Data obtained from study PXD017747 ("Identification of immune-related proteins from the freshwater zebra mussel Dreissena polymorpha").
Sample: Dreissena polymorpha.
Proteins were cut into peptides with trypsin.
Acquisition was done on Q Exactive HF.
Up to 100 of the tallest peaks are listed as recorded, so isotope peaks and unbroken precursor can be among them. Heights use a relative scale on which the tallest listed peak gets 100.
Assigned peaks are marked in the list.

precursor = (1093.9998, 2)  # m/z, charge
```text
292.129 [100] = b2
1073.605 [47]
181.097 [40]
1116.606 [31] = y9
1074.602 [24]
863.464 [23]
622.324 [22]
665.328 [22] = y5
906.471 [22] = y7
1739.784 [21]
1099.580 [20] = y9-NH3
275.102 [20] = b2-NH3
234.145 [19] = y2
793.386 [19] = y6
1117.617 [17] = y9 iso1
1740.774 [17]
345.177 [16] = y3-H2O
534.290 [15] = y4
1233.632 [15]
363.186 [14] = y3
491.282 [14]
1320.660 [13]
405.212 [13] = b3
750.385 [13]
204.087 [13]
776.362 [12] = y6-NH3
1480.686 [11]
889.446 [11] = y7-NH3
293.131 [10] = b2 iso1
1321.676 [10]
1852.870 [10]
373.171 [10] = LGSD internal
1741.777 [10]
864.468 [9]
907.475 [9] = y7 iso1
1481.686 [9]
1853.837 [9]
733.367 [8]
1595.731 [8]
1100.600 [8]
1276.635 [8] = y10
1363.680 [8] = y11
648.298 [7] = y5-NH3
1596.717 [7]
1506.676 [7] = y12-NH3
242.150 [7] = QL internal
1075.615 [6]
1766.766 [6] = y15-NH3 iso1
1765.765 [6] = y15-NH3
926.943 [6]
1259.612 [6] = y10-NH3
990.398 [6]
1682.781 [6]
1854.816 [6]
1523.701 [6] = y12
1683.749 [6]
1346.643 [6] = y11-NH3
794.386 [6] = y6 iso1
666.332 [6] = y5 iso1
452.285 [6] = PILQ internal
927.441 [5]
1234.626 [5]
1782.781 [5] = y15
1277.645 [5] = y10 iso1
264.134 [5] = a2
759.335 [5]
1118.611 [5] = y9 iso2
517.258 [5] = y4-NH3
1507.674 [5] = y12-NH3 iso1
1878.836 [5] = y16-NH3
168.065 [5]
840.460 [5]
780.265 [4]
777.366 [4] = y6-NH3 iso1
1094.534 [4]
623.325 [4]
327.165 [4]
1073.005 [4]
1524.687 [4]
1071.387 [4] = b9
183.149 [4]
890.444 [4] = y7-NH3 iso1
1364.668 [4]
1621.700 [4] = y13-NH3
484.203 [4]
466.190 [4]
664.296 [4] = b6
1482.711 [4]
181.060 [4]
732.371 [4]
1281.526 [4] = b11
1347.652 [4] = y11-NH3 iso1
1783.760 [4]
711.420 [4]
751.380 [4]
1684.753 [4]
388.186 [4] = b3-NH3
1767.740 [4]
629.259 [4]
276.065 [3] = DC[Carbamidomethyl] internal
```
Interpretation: YQLGSDC[Carbamidomethyl]SC[Carbamidomethyl]PILQMK[Carbamyl]ESK [90%]
Elemental formula: C90H147N25O32S3; Calculated mass: 2185.9806 Da; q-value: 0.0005; Taxon: Dreissena polymorpha; Order not fixed by the main ion series: Y1-Q2, G4-D6, P10-I11, S17-K18